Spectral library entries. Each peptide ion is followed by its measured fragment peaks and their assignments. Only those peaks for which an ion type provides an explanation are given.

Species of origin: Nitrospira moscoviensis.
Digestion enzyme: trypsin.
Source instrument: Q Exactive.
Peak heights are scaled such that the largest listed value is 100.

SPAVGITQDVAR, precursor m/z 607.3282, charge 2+
* 86.097=86 immonium L/I
* 101.071=34 immonium Q
* 157.096=32 a_2
* 175.118=32 y_1
* 185.091=46 b_2
* 256.128=67 b_3
* 345.223=28 y_3
* 689.351=36 y_6
* 859.461=100 y_8
* 958.520=38 y_9
Certainty: 99%